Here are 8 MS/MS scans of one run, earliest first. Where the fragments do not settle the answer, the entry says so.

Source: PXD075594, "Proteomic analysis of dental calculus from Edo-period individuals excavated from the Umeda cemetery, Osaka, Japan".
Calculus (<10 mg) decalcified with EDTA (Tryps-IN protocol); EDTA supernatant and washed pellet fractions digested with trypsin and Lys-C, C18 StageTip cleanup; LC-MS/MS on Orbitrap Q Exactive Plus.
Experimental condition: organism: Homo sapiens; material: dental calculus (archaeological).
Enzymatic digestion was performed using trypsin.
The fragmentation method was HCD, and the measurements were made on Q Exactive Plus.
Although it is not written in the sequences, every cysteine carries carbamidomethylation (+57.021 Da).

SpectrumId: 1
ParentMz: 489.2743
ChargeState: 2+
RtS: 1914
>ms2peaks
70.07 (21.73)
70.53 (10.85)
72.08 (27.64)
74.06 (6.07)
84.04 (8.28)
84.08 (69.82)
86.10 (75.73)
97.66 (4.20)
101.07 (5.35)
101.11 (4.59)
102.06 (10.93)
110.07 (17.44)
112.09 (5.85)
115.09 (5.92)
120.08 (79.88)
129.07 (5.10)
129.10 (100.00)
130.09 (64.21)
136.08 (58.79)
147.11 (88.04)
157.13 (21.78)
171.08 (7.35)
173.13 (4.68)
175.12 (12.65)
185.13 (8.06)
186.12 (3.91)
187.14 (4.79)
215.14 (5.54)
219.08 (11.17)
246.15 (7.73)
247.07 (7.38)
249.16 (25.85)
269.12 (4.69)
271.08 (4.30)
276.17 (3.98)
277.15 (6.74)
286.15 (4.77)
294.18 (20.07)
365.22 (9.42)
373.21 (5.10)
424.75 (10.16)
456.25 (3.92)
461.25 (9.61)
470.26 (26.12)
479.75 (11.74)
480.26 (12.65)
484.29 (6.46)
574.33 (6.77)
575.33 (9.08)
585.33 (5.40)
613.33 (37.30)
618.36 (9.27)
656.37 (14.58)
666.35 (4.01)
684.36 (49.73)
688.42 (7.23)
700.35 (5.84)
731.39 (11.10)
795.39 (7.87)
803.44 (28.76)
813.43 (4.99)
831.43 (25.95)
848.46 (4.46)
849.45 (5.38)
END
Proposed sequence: unknown

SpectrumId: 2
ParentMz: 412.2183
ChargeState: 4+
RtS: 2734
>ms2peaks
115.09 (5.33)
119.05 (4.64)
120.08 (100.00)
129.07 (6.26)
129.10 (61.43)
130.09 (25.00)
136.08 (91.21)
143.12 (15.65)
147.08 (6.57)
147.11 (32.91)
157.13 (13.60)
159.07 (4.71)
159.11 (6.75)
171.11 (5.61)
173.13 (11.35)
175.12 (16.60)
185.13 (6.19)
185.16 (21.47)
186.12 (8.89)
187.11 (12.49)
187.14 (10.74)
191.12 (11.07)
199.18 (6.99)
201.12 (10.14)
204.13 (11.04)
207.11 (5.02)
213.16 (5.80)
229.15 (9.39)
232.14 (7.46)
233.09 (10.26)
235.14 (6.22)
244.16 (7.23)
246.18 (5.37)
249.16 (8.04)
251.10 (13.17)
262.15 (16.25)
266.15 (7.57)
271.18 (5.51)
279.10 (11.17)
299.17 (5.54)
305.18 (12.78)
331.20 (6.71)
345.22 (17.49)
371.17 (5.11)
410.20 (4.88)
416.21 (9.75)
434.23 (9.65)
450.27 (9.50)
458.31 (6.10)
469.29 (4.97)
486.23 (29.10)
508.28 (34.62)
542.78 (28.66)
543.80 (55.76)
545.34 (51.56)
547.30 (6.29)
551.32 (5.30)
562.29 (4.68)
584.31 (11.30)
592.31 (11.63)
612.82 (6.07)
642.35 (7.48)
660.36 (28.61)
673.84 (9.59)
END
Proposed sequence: AGGLYVLGTERHESR isolated at M+1
Reliability: 0.99
Alternatives: nothing close
Fragment matches:
b2	129.07
imm(Y)	136.08
y1	175.12
y2	262.15
a4	271.18
b4	299.17
y8++	486.23
y9++	542.78
y10++	592.31
y11++	673.84

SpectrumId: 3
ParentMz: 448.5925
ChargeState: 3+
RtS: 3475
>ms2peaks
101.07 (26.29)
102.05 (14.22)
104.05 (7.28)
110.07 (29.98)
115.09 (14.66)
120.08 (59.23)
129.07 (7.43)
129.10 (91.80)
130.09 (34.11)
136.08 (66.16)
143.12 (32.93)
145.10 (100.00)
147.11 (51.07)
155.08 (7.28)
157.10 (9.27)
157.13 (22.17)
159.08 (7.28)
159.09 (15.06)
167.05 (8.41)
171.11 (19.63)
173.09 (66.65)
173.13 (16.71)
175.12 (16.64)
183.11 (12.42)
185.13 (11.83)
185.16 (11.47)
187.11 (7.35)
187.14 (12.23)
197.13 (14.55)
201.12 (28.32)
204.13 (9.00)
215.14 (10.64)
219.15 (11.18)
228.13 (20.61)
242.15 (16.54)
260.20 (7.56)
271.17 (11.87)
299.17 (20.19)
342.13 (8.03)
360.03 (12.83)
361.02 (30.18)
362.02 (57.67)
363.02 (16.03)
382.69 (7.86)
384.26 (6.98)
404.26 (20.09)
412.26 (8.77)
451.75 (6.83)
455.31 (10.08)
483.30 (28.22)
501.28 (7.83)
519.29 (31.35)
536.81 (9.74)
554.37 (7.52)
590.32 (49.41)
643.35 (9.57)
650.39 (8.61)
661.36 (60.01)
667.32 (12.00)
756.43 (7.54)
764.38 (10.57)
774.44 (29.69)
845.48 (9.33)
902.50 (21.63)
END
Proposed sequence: TAVGLGALAAN(deam)RTK
Reliability: 0.99
Alternatives: nothing close
Fragment matches:
y1-H2O	129.10
y1-NH3	130.09
a2	145.10
y1	147.11
b2-H2O	155.08
b2	173.09
internal AVG	228.13
internal LGA	242.15
internal GLGA	299.17
y3	404.26
y9++	451.75
y4-H2O	501.28
y4	519.29
y11++	536.81
y5	590.32
y6-H2O	643.35
y6	661.36
y7-H2O	756.43
y7	774.44
y8	845.48
y9	902.50

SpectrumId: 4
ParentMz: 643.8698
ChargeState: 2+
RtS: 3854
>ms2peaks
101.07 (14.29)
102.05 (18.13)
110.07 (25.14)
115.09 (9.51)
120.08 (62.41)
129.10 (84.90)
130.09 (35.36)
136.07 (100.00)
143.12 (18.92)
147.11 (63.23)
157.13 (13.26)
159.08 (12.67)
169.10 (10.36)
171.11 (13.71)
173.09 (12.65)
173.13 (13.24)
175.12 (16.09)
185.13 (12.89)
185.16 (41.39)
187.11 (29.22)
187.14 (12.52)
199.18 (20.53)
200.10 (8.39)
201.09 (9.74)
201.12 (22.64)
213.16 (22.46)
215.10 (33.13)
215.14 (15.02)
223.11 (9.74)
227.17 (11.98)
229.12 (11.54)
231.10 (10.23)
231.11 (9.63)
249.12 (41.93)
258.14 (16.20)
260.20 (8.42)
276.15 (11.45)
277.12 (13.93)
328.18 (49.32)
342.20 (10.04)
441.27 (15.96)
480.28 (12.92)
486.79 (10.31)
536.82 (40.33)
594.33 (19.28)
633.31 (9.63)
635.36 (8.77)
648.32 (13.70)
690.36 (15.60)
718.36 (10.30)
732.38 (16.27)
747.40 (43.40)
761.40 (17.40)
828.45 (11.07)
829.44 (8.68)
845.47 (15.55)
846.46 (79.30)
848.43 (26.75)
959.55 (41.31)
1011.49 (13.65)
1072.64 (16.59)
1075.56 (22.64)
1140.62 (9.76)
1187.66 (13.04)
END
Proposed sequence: VDLLVVRD(me)SEK
Reliability: 0.55
Alternatives: VDLLVVR(me)DSEK 0.35
Same sequence; the site is what is uncertain.
Fragment matches for the first candidate:
imm(E)	102.05
y1-H2O	129.10
y1-NH3	130.09
y1	147.11
a2	187.11
b2	215.10
y2-H2O	258.14
y2	276.15
b3	328.18
internal DLL	342.20
b4	441.27
y8++	480.28
y9++	536.82
y10++	594.33
y5	648.32
y6	747.40
y7-H2O	828.45
y7-NH3	829.44
y7	846.46
y8	959.55
y9	1072.64
b10	1140.62
y10	1187.66

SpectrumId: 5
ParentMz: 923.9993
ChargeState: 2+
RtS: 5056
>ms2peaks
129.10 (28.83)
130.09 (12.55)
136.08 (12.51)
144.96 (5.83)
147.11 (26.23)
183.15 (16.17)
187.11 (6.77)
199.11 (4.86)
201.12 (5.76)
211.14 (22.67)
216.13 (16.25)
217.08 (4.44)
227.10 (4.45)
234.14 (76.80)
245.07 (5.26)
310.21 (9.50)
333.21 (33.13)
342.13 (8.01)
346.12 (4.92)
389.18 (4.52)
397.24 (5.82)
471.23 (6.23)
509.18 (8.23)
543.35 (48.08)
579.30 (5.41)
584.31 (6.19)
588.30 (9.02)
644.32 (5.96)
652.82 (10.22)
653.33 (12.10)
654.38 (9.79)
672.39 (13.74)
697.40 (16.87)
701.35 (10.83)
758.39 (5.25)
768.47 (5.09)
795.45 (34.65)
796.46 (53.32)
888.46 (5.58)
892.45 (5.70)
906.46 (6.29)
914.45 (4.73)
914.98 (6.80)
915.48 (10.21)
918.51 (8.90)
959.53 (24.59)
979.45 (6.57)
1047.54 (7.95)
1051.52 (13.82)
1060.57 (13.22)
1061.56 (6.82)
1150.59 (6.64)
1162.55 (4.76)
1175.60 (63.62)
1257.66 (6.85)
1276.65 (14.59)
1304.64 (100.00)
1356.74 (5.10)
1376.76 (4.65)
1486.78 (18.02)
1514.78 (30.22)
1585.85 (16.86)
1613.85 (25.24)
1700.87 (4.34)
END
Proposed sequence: unknown

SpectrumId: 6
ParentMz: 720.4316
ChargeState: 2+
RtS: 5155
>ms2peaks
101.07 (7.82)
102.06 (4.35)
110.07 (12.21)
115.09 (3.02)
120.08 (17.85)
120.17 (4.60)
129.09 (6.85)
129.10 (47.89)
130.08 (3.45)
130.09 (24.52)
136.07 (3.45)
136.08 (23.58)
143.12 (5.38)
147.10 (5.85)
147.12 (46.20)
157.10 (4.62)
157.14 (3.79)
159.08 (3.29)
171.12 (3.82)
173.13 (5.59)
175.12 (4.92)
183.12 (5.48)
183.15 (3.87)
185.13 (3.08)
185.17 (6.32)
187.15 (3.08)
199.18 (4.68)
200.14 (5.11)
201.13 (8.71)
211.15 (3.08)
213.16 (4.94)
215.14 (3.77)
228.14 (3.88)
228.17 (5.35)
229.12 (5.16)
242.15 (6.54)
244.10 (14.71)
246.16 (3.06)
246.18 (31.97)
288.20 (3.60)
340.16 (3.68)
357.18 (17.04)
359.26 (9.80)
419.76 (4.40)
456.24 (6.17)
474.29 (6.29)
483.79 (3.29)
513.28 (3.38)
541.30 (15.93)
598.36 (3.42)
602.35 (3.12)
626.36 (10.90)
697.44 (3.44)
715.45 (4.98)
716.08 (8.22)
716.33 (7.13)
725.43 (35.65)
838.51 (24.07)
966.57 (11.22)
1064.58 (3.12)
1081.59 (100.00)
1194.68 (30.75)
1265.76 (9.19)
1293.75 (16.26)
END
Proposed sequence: GVAR(me)EVVLQDIVK
Reliability: 0.50
Alternatives: GVARE(me)VVLQDIVK 0.30
Same sequence; the site is what is uncertain.
Fragment matches for the first candidate:
a2	129.10
y1-NH3	130.09
y1	147.12
b2	157.10
a3	200.14
b3	228.14
y2	246.18
internal LQD	357.18
y3	359.26
b8++	419.76
internal VLQD	456.24
y4	474.29
b9++	483.79
b10++	541.30
y10-NH3++	598.36
y5	602.35
b6	626.36
a7	697.44
b7	725.43
b8	838.51
b9	966.57
b10-NH3	1064.58
b10	1081.59
b11	1194.68
y11-H2O	1265.76
b12	1293.75

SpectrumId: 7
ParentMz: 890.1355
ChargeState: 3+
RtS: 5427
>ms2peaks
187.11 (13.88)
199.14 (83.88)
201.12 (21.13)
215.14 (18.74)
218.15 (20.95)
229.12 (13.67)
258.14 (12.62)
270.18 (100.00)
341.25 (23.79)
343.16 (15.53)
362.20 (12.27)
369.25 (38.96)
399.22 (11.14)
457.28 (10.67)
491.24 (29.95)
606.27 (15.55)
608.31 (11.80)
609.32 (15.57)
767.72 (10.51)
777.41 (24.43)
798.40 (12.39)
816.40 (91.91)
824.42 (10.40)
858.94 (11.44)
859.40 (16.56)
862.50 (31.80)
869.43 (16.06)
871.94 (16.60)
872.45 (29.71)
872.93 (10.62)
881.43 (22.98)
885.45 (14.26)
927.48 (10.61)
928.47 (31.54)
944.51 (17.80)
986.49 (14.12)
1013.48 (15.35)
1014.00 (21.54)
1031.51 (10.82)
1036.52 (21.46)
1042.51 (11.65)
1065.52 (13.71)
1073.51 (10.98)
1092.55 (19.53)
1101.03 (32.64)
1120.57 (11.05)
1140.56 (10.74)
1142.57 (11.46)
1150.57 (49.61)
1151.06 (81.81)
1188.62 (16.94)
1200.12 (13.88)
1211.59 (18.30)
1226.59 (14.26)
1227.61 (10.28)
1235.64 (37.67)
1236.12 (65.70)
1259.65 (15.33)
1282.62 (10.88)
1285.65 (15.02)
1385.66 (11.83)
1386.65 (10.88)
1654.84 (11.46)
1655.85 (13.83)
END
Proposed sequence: VVAVVETELPDRN(deam)APFKPVDEQSK
Reliability: 0.80
Alternatives: nothing close
Fragment matches:
b2	199.14
b3	270.18
a4	341.25
y3	362.20
b4	369.25
internal AVVE	399.22
y4	491.24
y5	606.27
y14++	816.40
y18++	1036.52
y19++	1101.03
y20++	1150.57
y20++ isotope	1151.06
y21++	1200.12
y22++	1235.64

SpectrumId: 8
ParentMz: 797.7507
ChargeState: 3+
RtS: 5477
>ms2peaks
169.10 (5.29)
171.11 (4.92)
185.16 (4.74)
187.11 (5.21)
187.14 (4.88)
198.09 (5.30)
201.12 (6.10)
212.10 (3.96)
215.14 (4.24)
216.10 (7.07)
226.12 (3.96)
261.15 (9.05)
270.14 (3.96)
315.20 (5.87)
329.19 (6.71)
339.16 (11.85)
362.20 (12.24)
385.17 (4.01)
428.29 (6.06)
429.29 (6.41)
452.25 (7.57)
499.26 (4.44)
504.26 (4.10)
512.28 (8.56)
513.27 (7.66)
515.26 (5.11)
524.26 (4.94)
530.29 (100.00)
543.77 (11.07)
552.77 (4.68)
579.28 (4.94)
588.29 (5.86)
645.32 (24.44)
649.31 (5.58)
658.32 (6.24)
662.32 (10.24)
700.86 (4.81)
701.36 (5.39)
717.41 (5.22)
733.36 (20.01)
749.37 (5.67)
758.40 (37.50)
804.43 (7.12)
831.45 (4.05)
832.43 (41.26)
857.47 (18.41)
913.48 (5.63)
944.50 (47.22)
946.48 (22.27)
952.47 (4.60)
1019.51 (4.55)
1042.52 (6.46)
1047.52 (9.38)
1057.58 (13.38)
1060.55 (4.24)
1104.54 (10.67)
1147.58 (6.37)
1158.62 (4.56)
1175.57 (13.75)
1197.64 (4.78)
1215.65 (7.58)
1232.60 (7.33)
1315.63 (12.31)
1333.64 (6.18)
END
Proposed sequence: DQRVYAVNTGAGTLSVIDPATNK isolated at M+1
Reliability: 0.99
Alternatives: nothing close
Fragment matches:
internal PA	169.10
internal AV	171.11
internal SV	187.11
internal TL-CO	187.14
internal LS	201.12
internal TL	215.14
a2	216.10
y2	261.15
internal PAT	270.14
y3	362.20
internal DPAT	385.17
b4	499.26
y5-H2O	512.28
y5-NH3	513.27
b9-H2O++	515.26
b9++	524.26
y5	530.29
b10-H2O++	543.77
b10++	552.77
b11-H2O++	579.28
b11++	588.29
y6	645.32
b13-H2O++	658.32
b5	662.32
b6	733.36
y7	758.40
a7	804.43
b7	832.43
y8	857.47
y9	944.50
b8	946.48
b9	1047.52
y10	1057.58
b10	1104.54
a11	1147.58
b11	1175.57
y12-H2O	1197.64
y12	1215.65
b12	1232.60
b13-H2O	1315.63
b13	1333.64